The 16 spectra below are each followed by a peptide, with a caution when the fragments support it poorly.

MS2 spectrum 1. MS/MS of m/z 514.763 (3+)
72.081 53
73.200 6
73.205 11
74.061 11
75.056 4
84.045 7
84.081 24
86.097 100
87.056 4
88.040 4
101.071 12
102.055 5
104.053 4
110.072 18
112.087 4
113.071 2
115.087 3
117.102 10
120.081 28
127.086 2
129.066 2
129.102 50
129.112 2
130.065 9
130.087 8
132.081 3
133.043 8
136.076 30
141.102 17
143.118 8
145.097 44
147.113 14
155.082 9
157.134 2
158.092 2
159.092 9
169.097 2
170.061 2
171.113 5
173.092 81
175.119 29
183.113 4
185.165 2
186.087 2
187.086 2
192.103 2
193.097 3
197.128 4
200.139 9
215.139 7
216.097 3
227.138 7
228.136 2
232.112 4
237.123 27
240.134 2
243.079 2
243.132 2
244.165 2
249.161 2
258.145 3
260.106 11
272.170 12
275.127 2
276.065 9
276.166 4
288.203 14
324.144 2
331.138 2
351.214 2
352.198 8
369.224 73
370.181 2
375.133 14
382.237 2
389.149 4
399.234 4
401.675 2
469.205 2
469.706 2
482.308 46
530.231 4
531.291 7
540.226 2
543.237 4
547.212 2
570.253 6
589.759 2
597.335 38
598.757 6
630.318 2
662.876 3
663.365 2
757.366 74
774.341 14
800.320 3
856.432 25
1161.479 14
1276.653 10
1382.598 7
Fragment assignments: no assignments
Peptide call: not identified

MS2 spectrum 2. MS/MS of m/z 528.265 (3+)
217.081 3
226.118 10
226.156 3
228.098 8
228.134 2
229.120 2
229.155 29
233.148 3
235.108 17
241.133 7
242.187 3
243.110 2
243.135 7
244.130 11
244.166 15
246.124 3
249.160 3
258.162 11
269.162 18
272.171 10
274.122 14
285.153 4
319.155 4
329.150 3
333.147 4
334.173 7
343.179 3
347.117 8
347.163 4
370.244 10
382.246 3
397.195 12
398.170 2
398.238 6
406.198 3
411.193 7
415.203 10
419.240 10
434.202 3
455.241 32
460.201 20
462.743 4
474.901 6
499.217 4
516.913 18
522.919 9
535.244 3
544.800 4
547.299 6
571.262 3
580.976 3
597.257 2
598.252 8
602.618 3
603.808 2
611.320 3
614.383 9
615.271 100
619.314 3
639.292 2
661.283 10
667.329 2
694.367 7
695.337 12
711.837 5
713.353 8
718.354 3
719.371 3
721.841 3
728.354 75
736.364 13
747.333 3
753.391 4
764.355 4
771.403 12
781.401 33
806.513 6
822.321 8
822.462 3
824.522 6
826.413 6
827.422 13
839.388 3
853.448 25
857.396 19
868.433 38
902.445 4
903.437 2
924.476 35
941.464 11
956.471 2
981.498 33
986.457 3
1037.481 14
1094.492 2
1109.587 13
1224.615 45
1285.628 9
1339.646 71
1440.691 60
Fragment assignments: no assignments
Peptide call: no peptide assigned

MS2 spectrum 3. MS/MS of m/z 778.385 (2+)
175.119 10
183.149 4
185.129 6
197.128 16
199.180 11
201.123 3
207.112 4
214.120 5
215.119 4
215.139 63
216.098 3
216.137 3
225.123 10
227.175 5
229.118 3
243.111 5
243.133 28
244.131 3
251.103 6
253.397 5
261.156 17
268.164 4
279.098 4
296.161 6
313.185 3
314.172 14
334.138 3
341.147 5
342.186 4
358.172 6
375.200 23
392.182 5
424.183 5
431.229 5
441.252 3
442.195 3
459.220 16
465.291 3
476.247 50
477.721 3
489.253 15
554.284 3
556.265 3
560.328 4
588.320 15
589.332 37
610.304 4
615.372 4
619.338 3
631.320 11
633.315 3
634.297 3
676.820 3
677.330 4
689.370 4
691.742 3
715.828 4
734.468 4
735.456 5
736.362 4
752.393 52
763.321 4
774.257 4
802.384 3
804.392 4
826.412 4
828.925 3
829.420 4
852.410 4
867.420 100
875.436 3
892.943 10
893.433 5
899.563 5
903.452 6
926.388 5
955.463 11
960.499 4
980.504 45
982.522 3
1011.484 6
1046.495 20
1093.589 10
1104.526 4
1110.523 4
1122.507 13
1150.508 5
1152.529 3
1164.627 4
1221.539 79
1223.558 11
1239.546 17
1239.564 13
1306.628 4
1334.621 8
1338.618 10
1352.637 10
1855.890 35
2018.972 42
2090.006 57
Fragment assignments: no assignments
Peptide call: unidentified

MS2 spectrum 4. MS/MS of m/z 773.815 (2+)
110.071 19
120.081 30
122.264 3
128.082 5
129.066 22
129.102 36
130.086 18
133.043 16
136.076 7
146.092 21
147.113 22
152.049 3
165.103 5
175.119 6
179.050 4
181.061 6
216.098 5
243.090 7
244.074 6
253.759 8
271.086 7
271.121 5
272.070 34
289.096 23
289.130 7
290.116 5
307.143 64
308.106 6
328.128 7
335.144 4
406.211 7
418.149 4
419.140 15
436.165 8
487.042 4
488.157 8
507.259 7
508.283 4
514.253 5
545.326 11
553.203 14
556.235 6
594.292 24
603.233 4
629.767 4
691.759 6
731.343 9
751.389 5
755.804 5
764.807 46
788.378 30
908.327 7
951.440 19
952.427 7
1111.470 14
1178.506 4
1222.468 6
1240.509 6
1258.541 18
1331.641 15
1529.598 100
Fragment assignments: 110.071 (immonium H); 120.081 (immonium F); 129.102 (y1-H2O); 130.086 (y1-NH3); 133.043 (immonium C(cam)); 136.076 (immonium Y); 147.113 (y1); 271.086 (b2-H2O); 272.070 (b2-NH3); 289.096 (b2); 290.116 (y2-NH3); 307.143 (y2); 308.106 (int(C(cam)F)); 406.211 (y3); 418.149 (b3-H2O); 419.140 (b3-NH3); 436.165 (b3); 507.259 (y4); 556.235 (y9++); 594.292 (y5); 629.767 (y10++); 691.759 (b11-H2O++); 731.343 (y6); 764.807 (prec-H2O++); 788.378 (y7); 951.440 (y8); 1111.470 (y9); 1222.468 (b10-H2O); 1240.509 (b10); 1258.541 (y10)
Peptide call: QC(cam)FC(cam)YGHSTVC(cam)K
Confidence: 0.99
Next best: none close
Modified residues: carbamidomethylation on C2, carbamidomethylation on C4 and carbamidomethylation on C11
Chemical formula: C64H95N19O20S3
Monoisotopic mass: 1545.6163 Da
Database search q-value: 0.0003
Species: Nematostella vectensis

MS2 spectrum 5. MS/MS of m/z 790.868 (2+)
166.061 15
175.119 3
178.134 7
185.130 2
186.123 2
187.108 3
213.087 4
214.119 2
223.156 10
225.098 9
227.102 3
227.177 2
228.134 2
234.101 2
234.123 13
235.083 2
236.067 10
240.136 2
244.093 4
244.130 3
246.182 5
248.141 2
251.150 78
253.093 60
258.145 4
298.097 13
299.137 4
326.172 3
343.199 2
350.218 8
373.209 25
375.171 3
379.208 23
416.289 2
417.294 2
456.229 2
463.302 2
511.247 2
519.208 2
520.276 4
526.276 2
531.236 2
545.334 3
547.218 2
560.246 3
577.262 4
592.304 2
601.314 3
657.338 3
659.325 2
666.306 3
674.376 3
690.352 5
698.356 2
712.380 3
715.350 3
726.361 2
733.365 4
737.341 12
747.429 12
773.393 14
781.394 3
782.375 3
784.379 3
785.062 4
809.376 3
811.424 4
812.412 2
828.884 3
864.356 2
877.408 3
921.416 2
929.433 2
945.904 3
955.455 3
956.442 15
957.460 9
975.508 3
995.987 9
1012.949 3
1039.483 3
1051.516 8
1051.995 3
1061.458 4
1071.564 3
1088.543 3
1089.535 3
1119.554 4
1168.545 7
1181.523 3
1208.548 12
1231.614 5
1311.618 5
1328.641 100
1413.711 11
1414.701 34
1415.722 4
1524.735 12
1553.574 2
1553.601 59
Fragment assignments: 225.098 (a2); 235.083 (b2-H2O); 253.093 (b2); 258.145 (y2-H2O); 373.209 (y3); 520.276 (y4); 531.236 (b9++); 657.338 (y5); 733.365 (y12++); 1061.458 (b9); 1071.564 (y9); 1208.548 (b10); 1311.618 (y11-NH3); 1328.641 (y11)
Peptide call: DHPC(cam)FGPIHFPEK
Confidence: 0.99
Next best: none close
Modified residues: carbamidomethylation on C4
Chemical formula: C73H101N19O19S
Monoisotopic mass: 1579.7242 Da
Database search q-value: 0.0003
Species: Nematostella vectensis

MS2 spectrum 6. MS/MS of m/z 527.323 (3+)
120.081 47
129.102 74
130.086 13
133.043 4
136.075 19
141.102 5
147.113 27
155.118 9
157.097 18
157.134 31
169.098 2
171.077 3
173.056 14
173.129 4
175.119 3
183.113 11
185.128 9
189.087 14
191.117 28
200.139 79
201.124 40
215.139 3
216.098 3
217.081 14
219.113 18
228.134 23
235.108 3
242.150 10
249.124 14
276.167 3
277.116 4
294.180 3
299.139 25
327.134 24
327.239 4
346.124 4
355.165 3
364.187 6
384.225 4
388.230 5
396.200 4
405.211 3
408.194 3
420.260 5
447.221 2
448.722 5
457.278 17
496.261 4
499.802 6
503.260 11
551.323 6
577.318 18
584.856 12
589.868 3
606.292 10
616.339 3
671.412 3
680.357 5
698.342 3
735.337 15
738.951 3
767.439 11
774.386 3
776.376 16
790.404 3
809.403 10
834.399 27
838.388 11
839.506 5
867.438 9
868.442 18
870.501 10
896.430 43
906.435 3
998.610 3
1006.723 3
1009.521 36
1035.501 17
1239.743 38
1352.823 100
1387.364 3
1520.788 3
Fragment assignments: 129.102 (y1-H2O); 130.086 (y1-NH3); 147.113 (y1); 200.139 (a2); 201.124 (y2-NH3); 228.134 (b2); 242.150 (int(LAG)); 457.278 (y5); 499.802 (y10++); 584.856 (y12++); 870.501 (y9); 998.610 (y10); 1239.743 (y13); 1352.823 (y14)
Peptide call: NILAGLKGDKLPAAAK
Confidence: 0.90
Next best: none close
Modified residues: none
Chemical formula: C71H126N20O20
Monoisotopic mass: 1578.9457 Da
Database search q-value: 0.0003
Species: Nematostella vectensis

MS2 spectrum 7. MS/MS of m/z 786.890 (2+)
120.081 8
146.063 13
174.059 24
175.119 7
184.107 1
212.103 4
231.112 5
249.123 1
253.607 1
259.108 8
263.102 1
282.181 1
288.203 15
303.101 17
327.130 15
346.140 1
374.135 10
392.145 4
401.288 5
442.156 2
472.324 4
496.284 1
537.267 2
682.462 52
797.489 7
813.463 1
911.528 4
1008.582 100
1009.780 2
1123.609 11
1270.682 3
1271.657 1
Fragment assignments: 120.081 (immonium F); 146.063 (a1); 174.059 (b1); 175.119 (y1); 184.107 (int(PN-CO)); 212.103 (int(PN)); 263.102 (int(FD)); 282.181 (int(PLA)); 288.203 (y2); 303.101 (b2); 327.130 (int(DPN)); 374.135 (int(EFD-H2O)); 392.145 (int(EFD)); 401.288 (y3); 442.156 (int(DPND)); 472.324 (y4); 496.284 (y9-NH3++); 537.267 (int(PNDPL)); 682.462 (y6); 797.489 (y7); 911.528 (y8); 1008.582 (y9); 1123.609 (y10); 1270.682 (y11)
Peptide call: (ac)-MEFDPNDPLAILR
Confidence: 0.99
Next best: none close
Modified residues: acetylation on the N-terminus
Chemical formula: C70H109N17O22S
Monoisotopic mass: 1571.7654 Da
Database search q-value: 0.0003

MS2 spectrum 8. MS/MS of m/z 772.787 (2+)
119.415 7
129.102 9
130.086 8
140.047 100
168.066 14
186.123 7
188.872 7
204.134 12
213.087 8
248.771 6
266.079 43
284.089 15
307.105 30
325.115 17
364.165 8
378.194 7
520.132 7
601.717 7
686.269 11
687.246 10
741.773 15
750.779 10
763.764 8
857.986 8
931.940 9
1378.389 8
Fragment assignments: no assignments
Peptide call: unassigned

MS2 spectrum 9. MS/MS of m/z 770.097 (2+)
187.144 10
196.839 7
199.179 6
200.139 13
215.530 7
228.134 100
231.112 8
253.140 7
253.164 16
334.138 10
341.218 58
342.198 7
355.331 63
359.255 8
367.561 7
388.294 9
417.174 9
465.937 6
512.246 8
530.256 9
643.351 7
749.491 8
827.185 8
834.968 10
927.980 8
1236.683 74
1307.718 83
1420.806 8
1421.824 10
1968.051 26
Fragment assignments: no assignments
Peptide call: no peptide assigned

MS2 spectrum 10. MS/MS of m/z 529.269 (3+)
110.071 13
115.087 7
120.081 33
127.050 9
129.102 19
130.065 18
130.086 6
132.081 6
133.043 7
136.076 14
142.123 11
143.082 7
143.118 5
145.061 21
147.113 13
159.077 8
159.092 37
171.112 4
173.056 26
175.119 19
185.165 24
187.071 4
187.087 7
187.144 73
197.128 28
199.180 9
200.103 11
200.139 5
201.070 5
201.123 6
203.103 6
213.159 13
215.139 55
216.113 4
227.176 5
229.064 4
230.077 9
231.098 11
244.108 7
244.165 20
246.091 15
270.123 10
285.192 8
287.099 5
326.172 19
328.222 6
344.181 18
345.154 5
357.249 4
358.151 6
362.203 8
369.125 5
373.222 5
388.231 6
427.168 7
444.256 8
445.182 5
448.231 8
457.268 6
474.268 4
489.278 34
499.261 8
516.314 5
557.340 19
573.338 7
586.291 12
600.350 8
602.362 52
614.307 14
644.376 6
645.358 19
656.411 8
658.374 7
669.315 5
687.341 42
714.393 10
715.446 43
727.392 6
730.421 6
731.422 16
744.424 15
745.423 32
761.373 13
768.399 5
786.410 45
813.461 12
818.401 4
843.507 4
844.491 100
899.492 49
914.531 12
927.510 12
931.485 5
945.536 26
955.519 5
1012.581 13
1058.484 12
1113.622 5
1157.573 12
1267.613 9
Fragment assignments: no assignments
Peptide call: unknown

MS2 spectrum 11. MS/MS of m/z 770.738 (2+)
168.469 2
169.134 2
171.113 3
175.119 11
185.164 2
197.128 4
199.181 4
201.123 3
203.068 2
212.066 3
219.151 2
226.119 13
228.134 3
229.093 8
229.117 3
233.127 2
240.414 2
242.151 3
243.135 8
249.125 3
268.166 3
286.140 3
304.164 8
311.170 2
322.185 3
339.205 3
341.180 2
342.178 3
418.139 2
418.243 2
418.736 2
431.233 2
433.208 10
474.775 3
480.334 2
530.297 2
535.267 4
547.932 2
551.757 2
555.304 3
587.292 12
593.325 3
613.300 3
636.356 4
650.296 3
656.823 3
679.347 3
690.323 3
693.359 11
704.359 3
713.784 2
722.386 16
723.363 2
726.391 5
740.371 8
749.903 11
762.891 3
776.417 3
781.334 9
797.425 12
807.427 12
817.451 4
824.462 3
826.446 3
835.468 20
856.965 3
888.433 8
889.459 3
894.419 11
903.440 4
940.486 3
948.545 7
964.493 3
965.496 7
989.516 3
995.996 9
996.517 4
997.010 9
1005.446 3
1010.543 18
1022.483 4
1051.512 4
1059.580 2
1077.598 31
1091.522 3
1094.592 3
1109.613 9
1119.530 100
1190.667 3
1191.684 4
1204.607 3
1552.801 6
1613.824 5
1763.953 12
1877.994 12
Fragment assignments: no assignments
Peptide call: no reliable match

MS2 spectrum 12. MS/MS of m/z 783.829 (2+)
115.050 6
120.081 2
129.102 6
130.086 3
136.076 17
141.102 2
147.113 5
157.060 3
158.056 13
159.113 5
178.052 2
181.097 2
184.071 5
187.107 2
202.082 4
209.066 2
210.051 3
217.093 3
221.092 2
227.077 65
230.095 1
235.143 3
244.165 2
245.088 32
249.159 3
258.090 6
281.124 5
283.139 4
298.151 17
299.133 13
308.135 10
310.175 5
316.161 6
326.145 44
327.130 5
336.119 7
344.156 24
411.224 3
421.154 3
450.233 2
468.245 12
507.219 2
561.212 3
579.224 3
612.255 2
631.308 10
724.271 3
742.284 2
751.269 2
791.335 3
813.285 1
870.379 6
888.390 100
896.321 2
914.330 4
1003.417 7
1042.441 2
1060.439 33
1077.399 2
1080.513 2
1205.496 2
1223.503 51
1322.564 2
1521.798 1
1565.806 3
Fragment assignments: no assignments
Peptide call: unassigned

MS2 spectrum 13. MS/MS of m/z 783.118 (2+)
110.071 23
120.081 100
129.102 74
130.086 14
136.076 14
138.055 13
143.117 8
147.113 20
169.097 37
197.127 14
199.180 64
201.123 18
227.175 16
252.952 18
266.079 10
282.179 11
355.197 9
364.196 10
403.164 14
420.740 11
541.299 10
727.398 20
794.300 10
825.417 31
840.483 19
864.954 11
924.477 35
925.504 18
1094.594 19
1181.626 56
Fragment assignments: no assignments
Peptide call: no reliable match

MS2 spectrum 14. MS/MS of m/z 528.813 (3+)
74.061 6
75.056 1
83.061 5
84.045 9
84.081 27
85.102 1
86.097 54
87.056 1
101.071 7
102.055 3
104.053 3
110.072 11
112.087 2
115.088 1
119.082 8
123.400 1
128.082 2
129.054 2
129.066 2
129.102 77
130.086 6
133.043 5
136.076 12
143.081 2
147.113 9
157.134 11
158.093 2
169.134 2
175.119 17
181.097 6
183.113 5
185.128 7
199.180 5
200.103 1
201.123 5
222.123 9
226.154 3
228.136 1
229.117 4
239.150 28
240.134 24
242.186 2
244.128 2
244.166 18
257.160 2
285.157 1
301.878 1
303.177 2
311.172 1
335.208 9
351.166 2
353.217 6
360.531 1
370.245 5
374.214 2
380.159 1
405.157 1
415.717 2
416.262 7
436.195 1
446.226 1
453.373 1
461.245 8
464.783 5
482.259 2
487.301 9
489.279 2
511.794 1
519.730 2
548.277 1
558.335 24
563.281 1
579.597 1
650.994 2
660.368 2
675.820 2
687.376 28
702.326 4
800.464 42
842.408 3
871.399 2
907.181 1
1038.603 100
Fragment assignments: no assignments
Peptide call: no reliable match

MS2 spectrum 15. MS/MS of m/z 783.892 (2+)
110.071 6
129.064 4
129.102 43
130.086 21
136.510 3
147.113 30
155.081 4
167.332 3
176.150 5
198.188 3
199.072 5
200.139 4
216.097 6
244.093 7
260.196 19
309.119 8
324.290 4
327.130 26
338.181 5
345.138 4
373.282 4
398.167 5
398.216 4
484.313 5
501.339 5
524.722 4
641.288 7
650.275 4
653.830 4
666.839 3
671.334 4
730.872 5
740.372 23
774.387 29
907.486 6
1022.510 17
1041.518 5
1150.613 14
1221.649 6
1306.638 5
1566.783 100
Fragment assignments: no assignments
Peptide call: none found

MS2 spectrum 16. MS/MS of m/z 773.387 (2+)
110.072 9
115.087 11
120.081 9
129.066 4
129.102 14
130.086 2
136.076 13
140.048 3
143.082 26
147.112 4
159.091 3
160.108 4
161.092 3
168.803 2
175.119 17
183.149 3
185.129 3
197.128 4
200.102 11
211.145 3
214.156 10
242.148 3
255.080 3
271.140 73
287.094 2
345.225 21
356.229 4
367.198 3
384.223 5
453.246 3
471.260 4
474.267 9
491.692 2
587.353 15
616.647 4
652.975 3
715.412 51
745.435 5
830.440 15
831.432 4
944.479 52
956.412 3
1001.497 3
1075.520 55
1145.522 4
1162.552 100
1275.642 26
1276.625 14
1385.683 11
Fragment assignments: no assignments
Peptide call: unidentified

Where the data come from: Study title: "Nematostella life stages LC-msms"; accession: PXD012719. Material from Nematostella vectensis was analysed. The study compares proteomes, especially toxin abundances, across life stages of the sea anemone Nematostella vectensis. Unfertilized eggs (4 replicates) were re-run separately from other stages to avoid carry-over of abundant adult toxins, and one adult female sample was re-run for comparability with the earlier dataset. The digestion used trypsin. Which instrument? Q Exactive. The software merged each recognised isotope cluster into one peak at charge 1.